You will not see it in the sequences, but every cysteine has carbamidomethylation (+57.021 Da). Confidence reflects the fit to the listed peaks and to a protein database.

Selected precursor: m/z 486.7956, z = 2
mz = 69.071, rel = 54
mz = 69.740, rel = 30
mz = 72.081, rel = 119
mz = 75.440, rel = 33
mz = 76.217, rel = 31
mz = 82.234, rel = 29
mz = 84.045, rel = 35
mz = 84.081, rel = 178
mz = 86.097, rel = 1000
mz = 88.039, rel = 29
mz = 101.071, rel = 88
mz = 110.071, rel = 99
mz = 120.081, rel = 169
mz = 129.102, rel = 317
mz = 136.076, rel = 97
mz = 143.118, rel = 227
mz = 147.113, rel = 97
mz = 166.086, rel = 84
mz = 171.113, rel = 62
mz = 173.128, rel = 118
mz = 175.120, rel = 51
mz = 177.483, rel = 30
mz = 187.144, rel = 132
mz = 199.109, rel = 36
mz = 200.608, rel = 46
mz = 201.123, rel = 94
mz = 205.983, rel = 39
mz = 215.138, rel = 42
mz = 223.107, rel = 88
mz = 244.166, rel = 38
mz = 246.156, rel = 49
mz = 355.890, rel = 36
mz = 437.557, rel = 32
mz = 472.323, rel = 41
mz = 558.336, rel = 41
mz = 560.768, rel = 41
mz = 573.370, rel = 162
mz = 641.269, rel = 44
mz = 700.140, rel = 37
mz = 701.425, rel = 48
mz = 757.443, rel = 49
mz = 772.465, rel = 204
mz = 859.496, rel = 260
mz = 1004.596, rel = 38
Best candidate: ISAQTILAR (almost certain)
Chemical formula: C42H77N13O13 | Precursor error: +0.3 ppm | Share of listed intensity explained: 52% | Cleavages seen: 7 of 8 | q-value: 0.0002 | Source protein: Peptidase M16 (BKM63_11230, A0A1J7BU02) | Organism: Flavobacterium johnsoniae
Assignments: 84.045 -> imm Q-NH3, 86.097 -> imm L/I, 101.071 -> imm Q, 173.128 -> a2, 175.120 -> y1, 187.144 -> int TI-CO, 201.123 -> b2, 215.138 -> int TI, 244.166 -> a3, 246.156 -> y2, 472.323 -> y4, 573.370 -> y5, 701.425 -> y6, 772.465 -> y7, 859.496 -> y8

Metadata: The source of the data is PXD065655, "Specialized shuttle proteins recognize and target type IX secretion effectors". The sample material stems from Flavobacterium johnsoniae. Sample details: strain: CJ1827 (streptomycin-resistant derivative of ATCC 17061); material: cell lysate; medium: Casitone Yeast Extract (CYE); extract: anti-GFP co-immunoprecipitation after DSSO cross-linking. The protein sample was treated with trypsin for digestion. MS instrument: Q Exactive Plus. Charge deconvolution was applied to those fragments whose charge was readable.